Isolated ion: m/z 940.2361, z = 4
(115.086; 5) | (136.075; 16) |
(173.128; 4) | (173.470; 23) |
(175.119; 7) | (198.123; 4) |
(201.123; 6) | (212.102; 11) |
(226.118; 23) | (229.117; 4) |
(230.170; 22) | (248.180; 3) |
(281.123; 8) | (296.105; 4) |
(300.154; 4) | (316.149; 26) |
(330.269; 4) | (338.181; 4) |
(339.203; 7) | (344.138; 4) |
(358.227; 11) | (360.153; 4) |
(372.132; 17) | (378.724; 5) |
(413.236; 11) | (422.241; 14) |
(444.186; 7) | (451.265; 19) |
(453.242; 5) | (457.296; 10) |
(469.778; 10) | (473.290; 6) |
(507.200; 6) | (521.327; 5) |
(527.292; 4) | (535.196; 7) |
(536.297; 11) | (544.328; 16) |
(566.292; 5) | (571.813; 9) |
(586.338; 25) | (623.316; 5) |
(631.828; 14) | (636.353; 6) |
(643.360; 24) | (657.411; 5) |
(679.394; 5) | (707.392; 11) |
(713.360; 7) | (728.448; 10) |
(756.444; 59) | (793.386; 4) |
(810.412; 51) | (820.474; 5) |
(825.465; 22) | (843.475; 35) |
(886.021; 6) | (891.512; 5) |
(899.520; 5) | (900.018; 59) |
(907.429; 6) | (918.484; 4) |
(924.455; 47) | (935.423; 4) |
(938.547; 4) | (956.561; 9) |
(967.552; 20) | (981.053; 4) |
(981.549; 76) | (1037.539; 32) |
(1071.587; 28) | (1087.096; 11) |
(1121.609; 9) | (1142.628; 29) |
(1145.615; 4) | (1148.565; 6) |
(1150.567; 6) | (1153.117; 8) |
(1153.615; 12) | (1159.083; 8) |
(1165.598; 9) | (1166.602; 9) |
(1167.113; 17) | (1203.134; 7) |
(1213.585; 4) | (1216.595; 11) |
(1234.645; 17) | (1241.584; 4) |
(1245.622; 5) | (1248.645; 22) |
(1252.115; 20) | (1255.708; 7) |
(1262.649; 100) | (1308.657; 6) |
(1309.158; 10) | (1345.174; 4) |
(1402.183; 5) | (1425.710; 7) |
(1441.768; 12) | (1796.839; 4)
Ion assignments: 175.12 = y1+ +R; 338.18 = y2+ +Y; 451.27 = y3+ +L; 566.29 = y4+ +D; 713.36 = y5+ +F; 810.41 = y6+ +P; 924.46 = y7+ +N; 1037.54 = y8+ +I; 1165.60 = y9+ +Q; 1262.65 = y10+ +P; 631.83 = y10++; 1425.71 = y11+ +Y; 1796.84 = y14+ +PNC(cam); 1159.08 = y16++ +K(tmt)Y; 1216.60 = y17++ +D; 1252.12 = y18++ +A; 1308.66 = y19++ +L; 358.23 = b1+ +(tmt)-Q; 457.30 = b2+ +V; 586.34 = b3+ +E; 643.36 = b4+ +G; 756.44 = b5+ +L; 843.48 = b6+ +S; 956.56 = b7+ +L; 1071.59 = b8+ +D; 1142.63 = b9+ +A; 1255.71 = b10+ +L; 1441.77 = b12+ +AD; 900.02 = b13++ +K(tmt); 981.55 = b14++ +Y; 1087.10 = b16++ +PN; 1167.11 = b17++ +C(cam); 1248.65 = b18++ +Y; 907.43 = y7-NH3+; 1148.57 = y9-NH3+; 1245.62 = y10-NH3+; 623.32 = y10-NH3++; 1150.57 = y16-NH3++; 825.47 = b6-H2O+; 938.55 = b7-H2O+; 891.51 = b13-NH3++; 728.45 = a5+; 173.13 = internal LS-CO; 198.12 = internal PQ-CO; 201.12 = internal LS; 212.10 = internal PN; 226.12 = internal PQ; 229.12 = internal VE; 300.15 = internal EGL; 316.15 = internal SLD; 339.20 = internal PQI; 360.15 = internal PFD; 372.13 = internal PNC(cam); 413.24 = internal LDAL; 453.24 = internal PQIN; 473.29 = internal DK(tmt); 521.33 = internal K(tmt)Y; 535.20 = internal YPNC(cam); 544.33 = internal ADK(tmt); 636.35 = internal DK(tmt)Y; 657.41 = internal LADK(tmt); 707.39 = internal ADK(tmt)Y; 136.08 = Y immonium; 230.17 = tag ion; 1166.60 = y9+ 13C; 1309.16 = y19++ 13C
Top candidate: (tmt)-QVEGLSLDALADK(tmt)YPNC(cam)YPQINPFDLYR
Confidence: secure, 99%
Lower-ranked matches: none found
Mods: a TMT 6/10/11-plex tag on the N-terminus, a TMT 6/10/11-plex tag on K13 and carbamidomethylation on C17; Explained intensity: 82%; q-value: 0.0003; Protein match: arginine--tRNA ligase (CTHT_0039930, G0S8Q1); Protein's organism: Chaetomium thermophilum

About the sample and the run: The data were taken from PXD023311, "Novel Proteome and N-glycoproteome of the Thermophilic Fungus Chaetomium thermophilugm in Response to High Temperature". The origin of the sample is Thermochaetoides thermophila. The study asks how the thermophilic fungus Chaetomium thermophilum adapts to high temperature. Mycelia grown for 3 days at the minimum, optimum and maximum growth temperatures (30, 50 and 55 °C) were compared by TMT-labelled quantitative proteomics and HILIC-enriched N-glycoproteomics. Experimental condition: strain: CGMCC 3.17990; material: mycelium; medium: CCM medium; time: 3 days growth; temperature: 30, 50 and 55 °C mixed in one TMT set; fraction: 13. Digestion enzyme: trypsin. Recorded with HCD fragmentation (instrument: Q Exactive Plus).